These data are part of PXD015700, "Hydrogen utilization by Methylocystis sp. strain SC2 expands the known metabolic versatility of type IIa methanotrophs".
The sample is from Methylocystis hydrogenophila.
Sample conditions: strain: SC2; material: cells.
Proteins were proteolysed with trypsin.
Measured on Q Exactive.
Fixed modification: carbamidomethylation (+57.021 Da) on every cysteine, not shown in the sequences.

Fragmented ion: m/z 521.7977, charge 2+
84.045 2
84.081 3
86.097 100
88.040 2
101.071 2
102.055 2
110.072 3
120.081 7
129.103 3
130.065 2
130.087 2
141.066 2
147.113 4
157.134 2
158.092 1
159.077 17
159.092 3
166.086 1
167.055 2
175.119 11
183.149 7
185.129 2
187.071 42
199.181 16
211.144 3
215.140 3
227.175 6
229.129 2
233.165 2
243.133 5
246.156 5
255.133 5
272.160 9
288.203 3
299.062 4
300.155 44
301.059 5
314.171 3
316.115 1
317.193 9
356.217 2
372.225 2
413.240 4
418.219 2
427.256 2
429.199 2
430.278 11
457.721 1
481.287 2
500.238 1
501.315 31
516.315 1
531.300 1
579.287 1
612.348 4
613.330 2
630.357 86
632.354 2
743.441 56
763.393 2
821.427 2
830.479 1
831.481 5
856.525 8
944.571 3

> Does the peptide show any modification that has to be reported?
No, none.

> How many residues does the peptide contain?
Length: 10 residues.

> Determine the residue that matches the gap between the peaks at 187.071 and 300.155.
Observed 113.084, residue mass 113.084, matched to leucine or isoleucine (L/I).

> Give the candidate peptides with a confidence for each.
DALIEALAAR
How sure: very high, 99%

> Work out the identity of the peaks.
m/z 86.10: imm L/I
m/z 630.36: y6+
m/z 743.44: y7+
m/z 300.16: b3+
m/z 187.07: b2+
m/z 501.32: y5+
m/z 159.08: a2+
m/z 199.18: internal LI-CO
m/z 430.28: y4+
m/z 175.12: y1+
m/z 317.19: y3+
m/z 272.16: a3+
m/z 856.53: y8+
m/z 227.18: internal LI
m/z 243.13: internal IE
m/z 246.16: y2+
m/z 612.35: y6-H2O+
m/z 413.24: b4+
m/z 314.17: internal IEA
m/z 215.14: internal IE-CO
m/z 102.06: imm E
m/z 185.13: internal AL
m/z 157.13: internal AL-CO
m/z 372.23: y7++
m/z 84.05: imm E-H2O
m/z 229.13: y2-NH3+
m/z 88.04: a1+
m/z 427.26: internal ALIE
m/z 356.22: internal LIE
m/z 158.09: y1-NH3+

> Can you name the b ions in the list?
b2, b3 and b4.

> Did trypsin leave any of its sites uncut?
No missed sites.

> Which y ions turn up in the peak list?
y1, y2, y3, y4, y5, y6, y7 and y8.